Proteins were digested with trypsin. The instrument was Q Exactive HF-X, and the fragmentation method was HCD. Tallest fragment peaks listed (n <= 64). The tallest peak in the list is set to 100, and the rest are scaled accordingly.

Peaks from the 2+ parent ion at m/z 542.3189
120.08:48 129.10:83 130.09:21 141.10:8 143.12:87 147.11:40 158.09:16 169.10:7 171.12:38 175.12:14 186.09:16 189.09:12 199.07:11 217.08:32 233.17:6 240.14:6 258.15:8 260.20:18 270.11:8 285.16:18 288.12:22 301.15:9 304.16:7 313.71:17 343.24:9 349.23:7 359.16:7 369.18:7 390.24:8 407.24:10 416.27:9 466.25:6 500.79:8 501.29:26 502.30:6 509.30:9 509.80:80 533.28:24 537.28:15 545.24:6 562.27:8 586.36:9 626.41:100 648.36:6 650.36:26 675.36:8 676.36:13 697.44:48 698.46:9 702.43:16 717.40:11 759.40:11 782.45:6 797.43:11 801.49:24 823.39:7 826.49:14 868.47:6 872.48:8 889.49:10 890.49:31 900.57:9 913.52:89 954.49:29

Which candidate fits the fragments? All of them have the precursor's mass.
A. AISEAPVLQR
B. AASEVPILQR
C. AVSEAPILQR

C - AVSEAPILQR.

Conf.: very high
Peaks accounted for: a2 at 143.12, y1-NH3 at 158.09, b2 at 171.12, y1 at 175.12, b3-H2O at 240.14, b3 at 258.15, internal SEA-H2O at 270.11, internal SEA at 288.12, y5 2+ at 313.71, y6 2+ at 349.23, b4-H2O at 369.18, y3 at 416.27, b6-H2O at 537.28, y5 at 626.41, b7-H2O at 650.36, y6 at 697.44, y7 at 826.49, y8 at 913.52
Probable second peptide in the scan: KGDNFIM(ox)LK (2+, m/z 541.30): y1 at 147.11, y2 at 260.20, b3 at 301.15, y3 at 407.24, b5 at 562.27, b6 at 675.36